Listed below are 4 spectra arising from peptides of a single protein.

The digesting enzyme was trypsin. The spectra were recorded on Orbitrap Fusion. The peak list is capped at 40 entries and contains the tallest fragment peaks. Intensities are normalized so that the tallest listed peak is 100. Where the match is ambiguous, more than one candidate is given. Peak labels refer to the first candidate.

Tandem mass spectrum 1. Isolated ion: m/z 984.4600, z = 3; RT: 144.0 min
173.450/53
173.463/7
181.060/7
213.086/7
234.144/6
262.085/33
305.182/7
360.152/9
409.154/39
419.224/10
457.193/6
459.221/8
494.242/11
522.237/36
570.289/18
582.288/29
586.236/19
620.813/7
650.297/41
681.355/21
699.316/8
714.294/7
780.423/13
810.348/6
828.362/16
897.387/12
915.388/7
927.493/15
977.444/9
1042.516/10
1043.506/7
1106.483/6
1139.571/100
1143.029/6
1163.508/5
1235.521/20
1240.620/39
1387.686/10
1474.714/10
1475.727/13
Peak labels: 213.086 [PD internal], 234.144 [y2], 262.085 [b2], 305.182 [y3], 360.152 [PDF internal], 409.154 [b3], 419.224 [y4], 457.193 [PTEE internal], 459.221 [PDFV internal], 494.242 [a4], 522.237 [b4], 570.289 [y10^2], 582.288 [y5], 586.236 [PTEEE internal], 620.813 [y11^2], 650.297 [b5], 681.355 [y6], 699.316 [PTEEEL internal], 780.423 [y7], 927.493 [y8], 977.444 [b8], 1042.516 [y9], 1106.483 [b9], 1139.571 [y10], 1143.029 [y20-NH3^2], 1235.521 [b10], 1240.620 [y11], 1387.686 [y12], 1474.714 [y13], 1475.727 [y13+i]
Peptide call: NM(ox)FIQPTEEELESFTPDFVVYNASK (0.99)

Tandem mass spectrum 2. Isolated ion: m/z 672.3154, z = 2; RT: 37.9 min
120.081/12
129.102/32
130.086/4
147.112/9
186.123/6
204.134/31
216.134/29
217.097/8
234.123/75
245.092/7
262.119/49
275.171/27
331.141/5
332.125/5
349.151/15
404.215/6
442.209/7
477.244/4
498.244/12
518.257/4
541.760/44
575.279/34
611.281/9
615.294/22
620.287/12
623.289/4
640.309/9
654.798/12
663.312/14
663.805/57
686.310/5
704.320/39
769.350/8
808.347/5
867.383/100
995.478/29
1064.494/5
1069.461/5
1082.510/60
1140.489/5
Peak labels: 120.081 [Imm-F], 129.102 [y1-H2O], 130.086 [y1-NH3], 147.112 [y1], 186.123 [y2-H2O], 204.134 [y2], 216.134 [SK internal], 234.123 [a2], 245.092 [b2-NH3], 262.119 [b2], 275.171 [y3], 331.141 [b3-H2O], 332.125 [b3-NH3], 349.151 [b3], 404.215 [y4], 477.244 [b4], 498.244 [y9^2], 518.257 [y5], 541.760 [y10^2], 575.279 [y6], 615.294 [y11^2], 623.289 [b5-NH3], 640.309 [b5], 663.312 [precursor-H2O^2], 663.805 [precursor-NH3^2], 686.310 [y7-H2O], 704.320 [y7], 769.350 [b6], 867.383 [y8], 995.478 [y9], 1064.494 [y10-H2O], 1069.461 [b9], 1082.510 [y10], 1140.489 [b10]
Peptide call: NFSKYEGNEAGK (0.99)

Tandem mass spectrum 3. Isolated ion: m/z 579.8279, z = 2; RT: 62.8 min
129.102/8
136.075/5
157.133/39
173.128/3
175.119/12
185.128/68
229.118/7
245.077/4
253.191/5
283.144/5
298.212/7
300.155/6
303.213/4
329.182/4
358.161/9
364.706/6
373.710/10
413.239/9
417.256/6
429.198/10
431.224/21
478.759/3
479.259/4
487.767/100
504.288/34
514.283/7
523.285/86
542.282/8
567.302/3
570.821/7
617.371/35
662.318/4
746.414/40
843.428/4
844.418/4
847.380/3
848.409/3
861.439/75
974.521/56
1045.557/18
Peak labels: 157.133 [a2], 175.119 [y1], 185.128 [b2], 229.118 [LD internal], 245.077 [DE internal], 298.212 [b3], 300.155 [ALD internal], 303.213 [y2], 358.161 [LDE internal], 364.706 [y6-H2O^2], 373.710 [y6^2], 413.239 [b4], 417.256 [y3], 429.198 [ALDE internal], 431.224 [y7^2], 478.759 [y8-H2O^2], 479.259 [y8-H2O^2+i], 487.767 [y8^2], 504.288 [y4], 514.283 [y9-H2O^2], 523.285 [y9^2], 542.282 [b5], 570.821 [precursor-H2O^2], 617.371 [y5], 746.414 [y6], 843.428 [y7-H2O], 844.418 [y7-NH3], 861.439 [y7], 974.521 [y8], 1045.557 [y9]
Peptide call: IALDELSNKR (0.99)

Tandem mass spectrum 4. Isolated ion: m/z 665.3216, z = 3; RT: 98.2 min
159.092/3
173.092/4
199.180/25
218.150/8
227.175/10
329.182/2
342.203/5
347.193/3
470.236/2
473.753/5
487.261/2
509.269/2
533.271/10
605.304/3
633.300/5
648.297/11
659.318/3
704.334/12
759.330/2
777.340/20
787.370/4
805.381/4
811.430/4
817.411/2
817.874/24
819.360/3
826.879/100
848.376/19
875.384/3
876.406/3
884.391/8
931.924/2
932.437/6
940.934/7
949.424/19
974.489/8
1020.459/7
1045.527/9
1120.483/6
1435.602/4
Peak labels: 159.092 [Imm-W], 173.092 [AT internal], 199.180 [a2], 218.150 [y2], 227.175 [b2], 329.182 [y3-H2O], 342.203 [b3], 347.193 [y3], 470.236 [PRDT internal], 533.271 [y4], 633.300 [PRDTY internal], 648.297 [y5], 659.318 [precursor-H2O^3], 704.334 [PRDTYA internal], 759.330 [y6-H2O], 777.340 [y6], 811.430 [b7], 817.874 [y14-H2O^2], 826.879 [y14^2], 848.376 [y7], 875.384 [y15-H2O^2], 884.391 [y15^2], 931.924 [y16-H2O^2], 940.934 [y16^2], 949.424 [y8], 974.489 [b8], 1020.459 [y9], 1045.527 [b9]
Peptide call: ILDPRDTYATAEDWEAK (0.99)

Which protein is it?
Phosphoenolpyruvate carboxykinase (ATP) (pckA, C0D045, [Clostridium] asparagiforme).

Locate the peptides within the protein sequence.
IALDELSNKR (101-110), NMFIQPTEEELESFTPDFVVYNASK (143-167), ILDPRDTYATAEDWEAK (487-503), NFSKYEGNEAGK (514-525).

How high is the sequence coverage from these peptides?
12% of the sequence (64 out of 534 residues).